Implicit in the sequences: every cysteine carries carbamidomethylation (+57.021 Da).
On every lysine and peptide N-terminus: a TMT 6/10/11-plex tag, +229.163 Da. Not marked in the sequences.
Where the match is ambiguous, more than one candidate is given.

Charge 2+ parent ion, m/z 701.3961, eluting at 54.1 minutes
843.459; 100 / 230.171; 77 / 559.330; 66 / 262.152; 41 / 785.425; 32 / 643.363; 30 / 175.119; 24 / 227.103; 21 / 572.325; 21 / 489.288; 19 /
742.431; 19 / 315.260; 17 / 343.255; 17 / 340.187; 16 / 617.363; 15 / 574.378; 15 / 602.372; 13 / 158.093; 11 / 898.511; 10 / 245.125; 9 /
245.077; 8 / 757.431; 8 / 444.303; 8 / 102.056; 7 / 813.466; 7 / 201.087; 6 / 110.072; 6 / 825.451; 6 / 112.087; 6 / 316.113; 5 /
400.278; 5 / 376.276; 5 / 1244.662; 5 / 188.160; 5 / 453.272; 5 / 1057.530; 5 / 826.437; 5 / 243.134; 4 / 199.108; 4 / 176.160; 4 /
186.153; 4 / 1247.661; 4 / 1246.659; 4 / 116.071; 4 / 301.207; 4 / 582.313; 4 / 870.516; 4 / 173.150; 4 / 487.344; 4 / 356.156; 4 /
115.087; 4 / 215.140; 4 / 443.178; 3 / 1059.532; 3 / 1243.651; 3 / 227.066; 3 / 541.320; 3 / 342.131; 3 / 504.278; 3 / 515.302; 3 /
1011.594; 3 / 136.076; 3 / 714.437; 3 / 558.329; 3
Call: ITDPEILESR
Confidence in the match: almost certain, 99%
Lower-ranked matches: none in contention
PTMs: only the fixed ones
Precursor mass error: +4.5 ppm
Cleavages seen: 8 of 9
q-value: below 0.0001
Species: Mus musculus
Observed mass: 1400.778 Da
Labelled peaks: 175.119 = y1, 262.152 = y2, 504.278 = y4, 617.363 = y5, 843.459 = y7, 1059.532 = y9, 343.255 = b1, 444.303 = b2, 559.330 = b3, 785.425 = b5, 898.511 = b6, 1011.594 = b7, 158.093 = y1-NH3, 245.125 = y2-NH3, 825.451 = y7-H2O, 826.437 = y7-NH3, 541.320 = b3-H2O, 315.260 = a1, 757.431 = a5, 870.516 = a6, 199.108 = internal-PE-CO, 215.140 = internal-EI-CO, 227.103 = internal-PE, 243.134 = internal-EI, 340.187 = internal-PEI, 342.131 = internal-DPE, 443.178 = internal-TDPE, 453.272 = internal-PEIL, 582.313 = internal-PEILE, 102.056 = imm. E, 112.087 = imm. R-NH3, 230.171 = tag ion

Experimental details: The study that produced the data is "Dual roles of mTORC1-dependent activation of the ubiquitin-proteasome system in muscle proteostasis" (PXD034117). Organism(s): Mus musculus. Conditions of this sample: material: skeletal muscle. enzyme=trypsin. For these measurements the instrument was Q Exactive HF.